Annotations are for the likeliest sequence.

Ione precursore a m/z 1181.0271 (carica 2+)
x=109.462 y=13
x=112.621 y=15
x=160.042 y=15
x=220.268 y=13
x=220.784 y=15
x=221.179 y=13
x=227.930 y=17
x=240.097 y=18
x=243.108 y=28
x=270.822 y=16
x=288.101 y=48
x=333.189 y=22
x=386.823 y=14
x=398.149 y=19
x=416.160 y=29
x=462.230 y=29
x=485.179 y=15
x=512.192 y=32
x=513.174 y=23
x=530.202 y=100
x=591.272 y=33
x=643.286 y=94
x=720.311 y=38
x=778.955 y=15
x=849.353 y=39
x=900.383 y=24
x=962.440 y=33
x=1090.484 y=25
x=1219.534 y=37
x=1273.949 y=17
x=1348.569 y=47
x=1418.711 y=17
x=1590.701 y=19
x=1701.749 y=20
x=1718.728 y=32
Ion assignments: 333.19 is y3 | 462.23 is y4 | 591.27 is y5 | 720.31 is y6 | 849.35 is y7 | 962.44 is y8 | 1090.48 is y9 | 1219.53 is y10 | 1348.57 is y11 | 1590.70 is y13 | 160.04 is b1 | 288.10 is b2 | 416.16 is b3 | 530.20 is b4 | 643.29 is b5 | 900.38 is b7 | 1701.75 is y14-NH3 | 398.15 is b3-H2O | 512.19 is b4-H2O | 513.17 is b4-NH3 | 243.11 is QN internal
Top hit: (+27.99)-MQQNIQELEEQLEEEESAR 90%
Chemical formula: C95H153N27O41S | Mass error: -1.8 ppm | Matched intensity: 77% | Backbone bonds with an ion: 16 of 18 | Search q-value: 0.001 | Protein: Myosin-9 (MYH9, P35579) | Position in protein: 941-959 | Taxon: Homo sapiens

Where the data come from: Sampled organism(s): Homo sapiens. Conditions of this sample: strain: VCaP; material: prostate cancer cell line. Protein digestion was performed with trypsin. Setup: Q Exactive Plus, HCD.